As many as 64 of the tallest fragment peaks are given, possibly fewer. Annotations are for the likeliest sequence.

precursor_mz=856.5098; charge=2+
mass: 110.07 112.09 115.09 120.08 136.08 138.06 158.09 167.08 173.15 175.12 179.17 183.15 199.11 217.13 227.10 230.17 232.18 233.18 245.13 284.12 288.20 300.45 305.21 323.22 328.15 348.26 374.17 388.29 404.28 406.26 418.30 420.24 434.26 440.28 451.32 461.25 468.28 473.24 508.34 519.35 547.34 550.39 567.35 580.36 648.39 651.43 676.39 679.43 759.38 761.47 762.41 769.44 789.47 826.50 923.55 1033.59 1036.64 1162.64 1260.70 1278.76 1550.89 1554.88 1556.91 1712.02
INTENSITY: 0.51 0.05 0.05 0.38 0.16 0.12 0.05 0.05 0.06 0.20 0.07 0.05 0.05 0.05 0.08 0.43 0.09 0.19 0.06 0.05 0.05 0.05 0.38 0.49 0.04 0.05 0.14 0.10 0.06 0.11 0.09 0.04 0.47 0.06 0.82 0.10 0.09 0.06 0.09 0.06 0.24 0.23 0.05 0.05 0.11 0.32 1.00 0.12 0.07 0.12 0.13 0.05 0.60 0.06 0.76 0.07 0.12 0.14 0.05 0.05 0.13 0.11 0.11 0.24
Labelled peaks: 451.32 y1+, 550.39 y2+, 679.43 y3+, 826.50 y4+, 923.55 y5+, 1036.64 y6+, 1278.76 y8+, 434.26 b1+, 547.34 b2+, 676.39 b3+, 789.47 b4+, 1033.59 b6+, 1162.64 b7+, 406.26 a1+, 519.35 a2+, 648.39 a3+, 761.47 a4+, 1712.02 precursor+, 217.13 internal PF-CO, 245.13 internal PF, 374.17 internal PFE, 473.24 internal PFEV, 120.08 imm. F, 305.21 intact tag
Putative peptide: [TMTpro]-ELELPFEVK[TMTpro]
P(correct): 99%
Molecular formula: C68[13C]14H132N12[15N]4O22 | Calculated mass: 1711.0053 Da | Precursor error: -0.2 ppm | Matched intensity: 58% | Bonds covered: 8 of 8 | Protein match: Intermembrane lipid transfer protein VPS13D (VPS13D, Q5THJ4) | Residues: 49-57 | Residues the ladder does not order: none

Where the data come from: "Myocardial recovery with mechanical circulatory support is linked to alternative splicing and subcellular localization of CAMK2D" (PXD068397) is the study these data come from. The sample under study is from Homo sapiens. Peptides were produced with trypsin as the protease. Mass spectrometer used: Q Exactive HF-X. Where isotope peaks gave a fragment's charge, it was converted to its singly charged m/z.